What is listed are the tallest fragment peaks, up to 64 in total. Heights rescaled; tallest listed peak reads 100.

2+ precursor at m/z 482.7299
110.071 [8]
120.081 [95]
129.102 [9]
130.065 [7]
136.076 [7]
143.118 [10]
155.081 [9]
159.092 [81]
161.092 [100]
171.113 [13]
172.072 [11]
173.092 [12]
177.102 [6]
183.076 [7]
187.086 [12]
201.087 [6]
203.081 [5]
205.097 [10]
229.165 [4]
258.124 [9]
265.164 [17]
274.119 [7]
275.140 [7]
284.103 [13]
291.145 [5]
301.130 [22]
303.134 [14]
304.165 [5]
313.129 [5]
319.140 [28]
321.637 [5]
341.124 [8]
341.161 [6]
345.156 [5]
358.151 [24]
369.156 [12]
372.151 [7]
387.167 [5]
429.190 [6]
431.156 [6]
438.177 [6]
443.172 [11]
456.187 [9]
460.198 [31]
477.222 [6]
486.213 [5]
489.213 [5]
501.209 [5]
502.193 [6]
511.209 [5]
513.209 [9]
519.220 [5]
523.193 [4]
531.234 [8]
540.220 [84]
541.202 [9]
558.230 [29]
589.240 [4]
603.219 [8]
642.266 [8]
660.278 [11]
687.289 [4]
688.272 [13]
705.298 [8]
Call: EAWNGFVAA
Estimated probability: 0.99
Chemical formula: C45H61N11O13
Bonds covered: 6 of 8
Residues the ladder does not order: E1-A2
Assignments:
- y2 +AA, 161.092
- b2 +EA, 201.087
- b3 +W, 387.167
- b4 +N, 501.209
- b5 +G, 558.230
- b6 +F, 705.298
- b2-H2O, 183.076
- b3-H2O, 369.156
- b5-H2O, 540.220
- b5-NH3, 541.202
- b6-H2O, 687.289
- b6-NH3, 688.272
- a2, 173.092
- int. VA-CO, 143.118
- int. VA, 171.113
- int. NG, 172.072
- int. GF-CO, 177.102
- int. GF, 205.097
- int. AW, 258.124
- int. WN, 301.130
- int. GFV, 304.165
- int. NGF, 319.140
- int. WNG, 358.151
- int. AWNG, 429.190
- F immonium, 120.081
- W immonium, 159.092

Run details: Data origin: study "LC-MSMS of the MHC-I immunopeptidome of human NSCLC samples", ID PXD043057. Species sampled: Homo sapiens. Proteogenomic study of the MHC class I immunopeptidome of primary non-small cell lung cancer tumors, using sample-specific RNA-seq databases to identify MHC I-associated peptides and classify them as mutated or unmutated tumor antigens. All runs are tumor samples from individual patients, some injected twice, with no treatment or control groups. Sample conditions: material: lung tumor tissue; clinical group: non-small cell lung carcinoma; extract: MHC class I immunoprecipitation (W6/32), eluted peptides. Note that the peptides were measured with no protease digestion. Acquisition instrument: orbitrap.